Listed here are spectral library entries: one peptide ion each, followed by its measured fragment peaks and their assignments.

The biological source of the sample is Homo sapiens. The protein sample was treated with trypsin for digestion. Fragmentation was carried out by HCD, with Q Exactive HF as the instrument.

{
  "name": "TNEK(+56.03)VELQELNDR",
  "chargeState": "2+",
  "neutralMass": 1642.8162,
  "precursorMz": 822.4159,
  "mz": [140.107, 175.119, 216.098, 223.156, 251.151, 284.197, 296.161, 314.172, 332.208, 345.141, 350.219, 362.168, 395.230, 404.190, 413.242, 428.214, 439.184, 512.238, 517.274, 529.263, 596.826, 628.328, 646.317, 757.358, 774.375, 887.461, 953.486, 998.499, 999.485, 1016.503, 1068.517, 1095.593, 1115.572, 1181.613, 1192.644, 1249.665, 1294.691, 1299.696, 1393.764, 1428.735],
  "intensity": [55, 23, 22, 10, 15, 10, 15, 15, 7, 15, 7, 12, 7, 14, 7, 8, 6, 10, 17, 28, 30, 9, 20, 9, 32, 38, 6, 12, 9, 100, 9, 9, 73, 8, 13, 14, 9, 24, 12, 10],
  "annotation": ["", "y1", "b2", "", "", "int K(+56.03)V", "int EK(+56.03)-18", "int EK(+56.03)", "", "b3", "", "", "int EK(+56.03)V-18", "y3", "int EK(+56.03)V", "int NEK(+56.03)", "", "b4-17", "y4", "b4", "", "b5", "y5", "", "y6", "y7", "", "", "y8-17", "y8", "", "", "y9", "", "", "", "", "y10", "", "y11"]
}
Match confidence: 0.90

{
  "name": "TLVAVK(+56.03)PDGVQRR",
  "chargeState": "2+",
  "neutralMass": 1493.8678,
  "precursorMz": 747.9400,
  "mz": [140.108, 175.120, 187.145, 215.140, 237.124, 265.119, 303.241, 308.188, 314.207, 352.152, 385.246, 484.315, 487.326, 490.233, 543.331, 547.286, 591.345, 598.348, 615.370, 640.877, 648.384, 668.437, 696.417, 704.419, 705.421, 717.429, 717.924, 725.934, 726.431, 731.412, 739.421, 739.920, 810.425, 827.447, 954.582, 994.553, 1014.535, 1054.626, 1164.660, 1214.653],
  "intensity": [57, 65, 25, 35, 23, 10, 14, 10, 20, 12, 32, 13, 12, 10, 13, 20, 11, 10, 69, 10, 11, 11, 12, 11, 12, 18, 22, 22, 100, 12, 48, 52, 36, 18, 15, 17, 20, 10, 11, 12],
  "annotation": ["", "y1", "a2", "b2", "", "", "", "", "b3", "", "b4", "b5", "", "", "", "", "y10^2", "y5-17", "y5", "y11^2", "", "b6", "", "", "", "", "", "", "", "", "", "", "y7-17", "y7", "", "y8-17", "", "", "b11", ""]
}
Match confidence: 0.90

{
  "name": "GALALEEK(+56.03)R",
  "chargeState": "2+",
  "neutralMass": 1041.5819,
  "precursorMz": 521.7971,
  "mz": [74.061, 84.082, 86.097, 101.072, 120.081, 129.067, 129.103, 136.076, 140.108, 147.113, 157.134, 169.134, 175.120, 183.150, 185.130, 197.129, 211.145, 217.138, 218.151, 242.151, 244.166, 285.192, 301.062, 313.188, 359.241, 365.708, 488.284, 511.775, 599.316, 617.327, 630.390, 667.361, 687.392, 730.409, 772.492, 786.478, 800.491, 801.449, 857.519, 914.534],
  "intensity": [4, 22, 100, 6, 6, 4, 15, 4, 24, 6, 16, 8, 13, 4, 11, 8, 4, 6, 4, 43, 10, 7, 4, 22, 14, 3, 14, 10, 3, 42, 4, 4, 7, 57, 6, 4, 9, 51, 7, 6],
  "annotation": ["", "", "Imm-L/I", "a2", "", "b2", "", "", "", "", "int AL-28", "", "y1", "", "int AL", "", "", "", "", "b3", "", "a4", "", "b4", "y2", "y5^2", "y3", "", "y4-18", "y4", "", "", "", "y5", "", "", "", "y6", "", "y7"]
}
Match confidence: 0.90